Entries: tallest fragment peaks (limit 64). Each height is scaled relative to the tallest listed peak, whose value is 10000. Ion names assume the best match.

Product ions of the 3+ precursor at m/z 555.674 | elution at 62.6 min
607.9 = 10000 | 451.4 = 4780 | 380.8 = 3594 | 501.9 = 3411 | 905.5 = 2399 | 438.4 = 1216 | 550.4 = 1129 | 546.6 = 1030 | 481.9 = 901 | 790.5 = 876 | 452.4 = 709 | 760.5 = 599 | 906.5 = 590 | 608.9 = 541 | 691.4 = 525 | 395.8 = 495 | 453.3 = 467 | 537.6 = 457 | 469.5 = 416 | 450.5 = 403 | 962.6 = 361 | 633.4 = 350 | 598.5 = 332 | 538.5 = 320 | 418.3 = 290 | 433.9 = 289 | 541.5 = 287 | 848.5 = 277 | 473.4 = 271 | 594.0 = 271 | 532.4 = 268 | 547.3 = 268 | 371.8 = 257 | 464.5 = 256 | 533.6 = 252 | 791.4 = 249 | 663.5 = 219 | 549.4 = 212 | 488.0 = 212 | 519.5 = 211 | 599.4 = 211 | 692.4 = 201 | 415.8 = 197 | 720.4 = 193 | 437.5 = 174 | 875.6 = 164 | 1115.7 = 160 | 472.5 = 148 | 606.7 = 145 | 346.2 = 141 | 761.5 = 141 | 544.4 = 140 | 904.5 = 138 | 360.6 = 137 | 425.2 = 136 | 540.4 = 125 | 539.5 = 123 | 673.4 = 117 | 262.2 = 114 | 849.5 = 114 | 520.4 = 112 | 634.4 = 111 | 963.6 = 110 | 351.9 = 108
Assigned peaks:
  451.4 y1
  550.4 y2
  663.5 y3
  760.5 y4
  380.8 y4++
  875.6 y5
  438.4 y5++
  488.0 y6++
  691.4 b4
  790.5 b5
  395.8 b5++
  905.5 b6
  501.9 b7++
  1115.7 b8
  607.9 b9++
  532.4 y2-H2O
  473.4 b2-H2O
  452.4 y1 iso1
  692.4 b4 iso1
  761.5 y4 iso1
  791.4 b5 iso1
  906.5 b6 iso1
Likeliest peptide: [TMTpro]-EGSIVDPLVK[TMTpro]
P(correct): 99%
Modified residues: a TMTpro tag on the N-terminus and a TMTpro tag on K10; Molecular formula: C63[13C]14H131N13[15N]4O22; Calculated monoisotopic mass: 1664.0006 Da; Share of listed intensity explained: 74%; Backbone bonds with an ion: 6 of 9; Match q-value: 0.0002; Source protein: 1-phosphatidylinositol 4,5-bisphosphate phosphodiesterase delta-4 (PLCD4, Q9BRC7); Location: 647-656; Species: Homo sapiens; Residues the ladder does not order: E1-I4

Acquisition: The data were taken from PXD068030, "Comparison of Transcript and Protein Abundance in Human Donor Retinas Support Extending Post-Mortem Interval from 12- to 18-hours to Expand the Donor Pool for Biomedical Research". Organism(s): Homo sapiens. Conditions of this sample: material: retina (macular punch inferior to fovea); mixed in multiplex: post-mortem interval 12 h and 18 h, 7 donors; fraction: high pH fraction 27% acetonitrile. Protein cleavage by trypsin. Spectra from Orbitrap Eclipse, fragmentation method CID. Expect fragment mass errors of up to 0.5 m/z.